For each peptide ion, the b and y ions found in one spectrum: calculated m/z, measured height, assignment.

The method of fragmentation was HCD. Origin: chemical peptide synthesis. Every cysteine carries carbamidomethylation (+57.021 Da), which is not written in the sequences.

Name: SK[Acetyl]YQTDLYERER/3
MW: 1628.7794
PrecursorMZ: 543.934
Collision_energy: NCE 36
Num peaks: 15
175.119 11 y1
230.635 2 y3^2
258.145 20 b2
376.688 1 y5^2
421.208 2 b3
433.230 40 y6^2
460.263 2 y3
490.743 2 y7^2
541.267 12 y8^2
605.297 26 y9^2
686.828 100 y10^2
752.369 2 y5
771.881 2 y11^2
865.453 2 y6
1081.527 3 y8

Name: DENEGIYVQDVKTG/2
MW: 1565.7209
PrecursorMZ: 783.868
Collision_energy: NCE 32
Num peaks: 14
177.087 18 y2
245.077 58 b2
305.182 85 y3
359.120 38 b3
404.250 24 y4
488.162 15 b4
519.277 39 y5
545.184 27 b5
647.336 43 y6
658.268 12 b6
746.404 36 y7
909.468 100 y8
1022.552 16 y9
1079.573 56 y10

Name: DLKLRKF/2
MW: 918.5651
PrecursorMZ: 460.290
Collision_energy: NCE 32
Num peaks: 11
166.086 11 y1
229.118 4 b2
294.181 8 y2
346.234 50 y5^2
377.750 9 b6^2
402.776 63 y6^2
450.282 18 y3
470.297 4 b4
563.366 100 y4
626.398 4 b5
691.461 92 y5

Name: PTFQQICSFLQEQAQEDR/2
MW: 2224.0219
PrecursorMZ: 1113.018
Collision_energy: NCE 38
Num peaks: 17
175.119 100 y1
199.108 69 b2
290.146 33 y2
346.176 32 b3
419.188 10 y3
474.235 77 b4
547.247 24 y4
602.293 52 b5
715.377 12 b6
746.343 63 y6
875.385 57 y7
1003.444 48 y8
1116.528 57 y9
1263.596 39 y10
1350.628 59 y11
1510.659 72 y12
1623.743 11 y13

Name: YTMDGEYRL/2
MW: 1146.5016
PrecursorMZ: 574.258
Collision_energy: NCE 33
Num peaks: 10
265.118 28 b2
288.203 3 y2
442.203 1 y7^2
451.266 24 y3
511.186 1 b4
580.309 4 y4
637.330 63 y5
752.357 67 y6
883.398 100 y7
984.445 40 y8

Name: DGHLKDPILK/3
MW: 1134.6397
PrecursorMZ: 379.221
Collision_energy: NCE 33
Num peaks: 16
147.113 74 y1
173.056 4 b2
235.670 42 y4^2
260.197 89 y2
276.150 20 b5^2
310.115 100 b3
333.664 31 b6^2
373.281 26 y3
382.190 21 b7^2
423.199 27 b4
470.334 58 y4
551.294 15 b5
585.361 7 y5
666.321 20 b6
713.456 4 y6
763.373 9 b7

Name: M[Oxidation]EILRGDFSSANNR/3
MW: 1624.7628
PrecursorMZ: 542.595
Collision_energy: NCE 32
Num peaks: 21
175.119 21 y1
277.085 15 b2
281.141 3 y5^2
289.162 5 y2
324.657 2 y6^2
390.169 9 b3
403.205 21 y3
416.205 6 b7^2
474.242 29 y4
489.739 2 b8^2
561.274 49 y5
562.266 27 y10^2
618.808 73 y11^2
648.306 32 y6
659.354 7 b5
675.350 100 y12^2
739.871 41 y13^2
795.374 12 y7
831.403 11 b7
967.423 4 y9
978.471 4 b8

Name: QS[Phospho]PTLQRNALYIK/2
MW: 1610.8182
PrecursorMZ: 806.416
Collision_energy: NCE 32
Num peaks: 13
147.113 64 y1
260.197 60 y2
296.064 7 b2
423.260 38 y3
536.344 10 y4
538.748 12 b9^2
658.888 100 y11^2
721.424 6 y6
742.387 16 y12^2
877.525 9 y7
1005.584 15 y8
1118.668 10 y9
1316.769 18 y11

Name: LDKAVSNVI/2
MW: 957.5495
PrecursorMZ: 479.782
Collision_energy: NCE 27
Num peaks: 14
132.102 64 y1
229.118 9 b2
231.170 17 y2
357.213 5 b3
364.701 15 b7^2
414.235 7 b8^2
428.250 7 b4
432.245 2 y4
527.319 22 b5
614.351 9 b6
728.394 100 b7
730.446 8 y7
827.462 49 b8
845.473 7 y8

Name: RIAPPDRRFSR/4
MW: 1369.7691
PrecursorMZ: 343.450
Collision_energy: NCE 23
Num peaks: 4
241.145 100 y5^3
341.230 14 b3
405.563 5 y10^3
650.362 14 b6